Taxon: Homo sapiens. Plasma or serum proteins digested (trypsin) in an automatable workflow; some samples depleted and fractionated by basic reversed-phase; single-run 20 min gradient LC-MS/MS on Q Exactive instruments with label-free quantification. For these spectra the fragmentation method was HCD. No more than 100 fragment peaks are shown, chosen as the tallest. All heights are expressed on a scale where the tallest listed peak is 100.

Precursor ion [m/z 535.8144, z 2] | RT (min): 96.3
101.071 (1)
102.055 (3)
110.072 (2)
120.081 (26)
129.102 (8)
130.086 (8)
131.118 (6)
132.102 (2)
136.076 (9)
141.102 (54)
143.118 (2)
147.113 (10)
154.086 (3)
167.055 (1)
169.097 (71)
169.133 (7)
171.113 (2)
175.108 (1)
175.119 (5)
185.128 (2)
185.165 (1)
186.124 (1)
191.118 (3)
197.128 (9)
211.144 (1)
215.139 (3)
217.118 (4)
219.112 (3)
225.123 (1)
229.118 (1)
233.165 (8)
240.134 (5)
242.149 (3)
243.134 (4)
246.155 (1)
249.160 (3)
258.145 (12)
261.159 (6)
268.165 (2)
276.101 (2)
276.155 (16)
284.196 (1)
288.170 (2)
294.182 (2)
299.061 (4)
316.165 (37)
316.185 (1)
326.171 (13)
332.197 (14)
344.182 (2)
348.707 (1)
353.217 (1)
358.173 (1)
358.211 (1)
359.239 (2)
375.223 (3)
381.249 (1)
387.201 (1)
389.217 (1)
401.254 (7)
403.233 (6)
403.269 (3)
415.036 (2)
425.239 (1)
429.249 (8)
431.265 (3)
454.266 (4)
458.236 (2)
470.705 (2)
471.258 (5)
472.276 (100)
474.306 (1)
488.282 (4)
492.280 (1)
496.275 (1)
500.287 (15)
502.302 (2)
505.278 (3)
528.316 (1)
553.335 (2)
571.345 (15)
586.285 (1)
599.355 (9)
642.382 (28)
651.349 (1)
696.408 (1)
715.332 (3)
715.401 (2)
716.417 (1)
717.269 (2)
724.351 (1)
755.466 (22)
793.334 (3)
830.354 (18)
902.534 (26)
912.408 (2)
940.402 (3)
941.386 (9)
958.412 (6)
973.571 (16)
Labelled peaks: Imm-E = 102.055 | Imm-F = 120.081 | y1-H2O = 129.102 | y1-NH3 = 130.086 | a2 = 141.102 | AV-CO internal = 143.118 | y1 = 147.113 | b2 = 169.097 | VP-CO internal = 169.133 | AV internal = 171.113 | LA internal = 185.128 | AF-CO internal = 191.118 | VP internal = 197.128 | AF internal = 219.112 | VE internal = 229.118 | FL-CO internal = 233.165 | y2-H2O = 258.145 | FL internal = 261.159 | AVP internal = 268.165 | y2 = 276.155 | LAV internal = 284.196 | a3 = 288.170 | b3 = 316.165 | PVE internal = 326.171 | AFL internal = 332.197 | y3 = 375.223 | LAVP internal = 381.249 | a4 = 401.254 | AFLA internal = 403.233 | VPVE internal = 425.239 | b4 = 429.249 | FLAV internal = 431.265 | y4-H2O = 454.266 | y4 = 472.276 | b5 = 500.287 | y5-H2O = 553.335 | y5 = 571.345 | b6 = 599.355 | y6 = 642.382 | b7 = 696.408 | y7 = 755.466 | y8 = 902.534 | y9 = 973.571
Peptide call: PAFLAVPVEK (99%)
Chemical formula: C52H83N11O13; Calculated mass: 1069.6172 Da; Explained intensity: 79%; Bonds covered: 9 of 9; From protein: Alpha-2-macroglobulin (A2M, P01023); Organism: Homo sapiens; Neutral mass: 1069.614 Da; Residues the ladder does not order: none